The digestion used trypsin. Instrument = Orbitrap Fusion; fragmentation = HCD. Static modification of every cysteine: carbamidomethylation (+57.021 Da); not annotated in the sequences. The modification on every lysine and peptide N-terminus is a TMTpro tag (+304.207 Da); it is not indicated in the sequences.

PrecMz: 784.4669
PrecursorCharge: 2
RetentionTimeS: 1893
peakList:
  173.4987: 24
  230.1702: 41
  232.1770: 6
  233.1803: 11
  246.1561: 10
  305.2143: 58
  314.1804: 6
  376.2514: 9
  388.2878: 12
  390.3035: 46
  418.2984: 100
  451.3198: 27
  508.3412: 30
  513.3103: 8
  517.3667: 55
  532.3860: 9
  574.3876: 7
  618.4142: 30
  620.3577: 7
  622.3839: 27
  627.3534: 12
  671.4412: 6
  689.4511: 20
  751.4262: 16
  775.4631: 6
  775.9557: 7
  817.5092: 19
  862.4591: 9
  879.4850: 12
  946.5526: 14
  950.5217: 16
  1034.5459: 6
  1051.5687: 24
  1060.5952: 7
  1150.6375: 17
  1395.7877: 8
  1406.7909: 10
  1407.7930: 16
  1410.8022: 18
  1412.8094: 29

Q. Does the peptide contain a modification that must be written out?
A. Nope.

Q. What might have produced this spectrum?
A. IVTAQENGK (confident)

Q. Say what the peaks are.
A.
418.2984: b1
305.2143: tag ion
517.3667: b2
390.3035: a1
508.3412: y2
618.4142: b3
451.3198: y1
622.3839: y3
1051.5687: y7
689.4511: b4
817.5092: b5
1150.6375: y8
751.4262: y4
950.5217: y6
946.5526: b6
879.4850: y5
862.4591: y5-NH3
1060.5952: b7
775.9557: p-NH3^2+
1034.5459: y7-NH3
671.4412: b4-H2O
775.4631: p-H2O^2+

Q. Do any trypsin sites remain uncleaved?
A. No, none.

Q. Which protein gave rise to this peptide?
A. WD repeat-containing protein 44 (Wdr44, Q9R037), residues 307 to 315.